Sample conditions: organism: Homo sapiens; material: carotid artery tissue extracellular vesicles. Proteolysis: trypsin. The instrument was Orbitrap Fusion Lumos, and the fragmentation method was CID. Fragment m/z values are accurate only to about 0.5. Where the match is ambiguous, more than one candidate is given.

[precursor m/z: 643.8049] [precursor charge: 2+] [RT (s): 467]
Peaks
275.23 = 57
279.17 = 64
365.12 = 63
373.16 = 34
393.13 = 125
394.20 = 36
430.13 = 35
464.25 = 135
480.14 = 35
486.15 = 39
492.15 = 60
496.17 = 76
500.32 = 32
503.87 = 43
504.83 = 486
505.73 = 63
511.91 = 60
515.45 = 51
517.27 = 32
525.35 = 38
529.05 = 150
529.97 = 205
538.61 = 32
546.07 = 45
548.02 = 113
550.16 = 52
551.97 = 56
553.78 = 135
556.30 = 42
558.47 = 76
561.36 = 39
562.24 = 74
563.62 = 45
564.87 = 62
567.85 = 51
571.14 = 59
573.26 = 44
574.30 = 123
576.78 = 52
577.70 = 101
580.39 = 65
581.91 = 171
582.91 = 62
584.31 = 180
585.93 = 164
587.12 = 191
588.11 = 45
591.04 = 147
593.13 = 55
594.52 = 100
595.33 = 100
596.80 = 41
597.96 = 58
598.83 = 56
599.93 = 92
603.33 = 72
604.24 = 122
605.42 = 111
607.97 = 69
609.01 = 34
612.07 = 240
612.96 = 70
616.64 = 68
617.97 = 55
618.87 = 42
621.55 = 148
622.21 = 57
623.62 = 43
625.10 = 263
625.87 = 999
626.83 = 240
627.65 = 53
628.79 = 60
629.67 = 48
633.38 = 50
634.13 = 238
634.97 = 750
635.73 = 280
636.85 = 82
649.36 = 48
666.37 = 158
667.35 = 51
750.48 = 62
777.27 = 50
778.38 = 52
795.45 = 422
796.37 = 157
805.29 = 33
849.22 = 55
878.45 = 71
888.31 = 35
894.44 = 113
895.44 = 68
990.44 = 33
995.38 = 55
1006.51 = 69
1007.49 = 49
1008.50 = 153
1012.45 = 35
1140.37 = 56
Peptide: YDNVENNYKK
Assignment confidence: 99%
Next best: none
PTMs: none | Elemental formula: C56H83N15O20 | Calculated mass: 1285.5939 Da | Precursor mass error: +1.1 ppm | Bonds covered: 5 of 9 | From protein: Protein of uncharacterized function (DUF2479) (NCTC503_02172, A0A4U9RQE4) | Residues: 151-160
Assigned peaks: y2 at 275.23; y5 at 666.37; y6 at 795.45; y7 at 894.44; y8 at 1008.50; y8++ at 504.83; b2 at 279.17; b3 at 393.13; b4 at 492.15; b8 at 1012.45; y5-NH3 at 649.36; y6-NH3 at 778.38; b5-H2O at 603.33; b5-NH3 at 604.24; b8-NH3 at 995.38; a3 at 365.12; a4 at 464.25; precursor-H2O++ at 634.97; b3 13C at 394.20; y5 13C at 667.35; y6 13C at 796.37; y7 13C at 895.44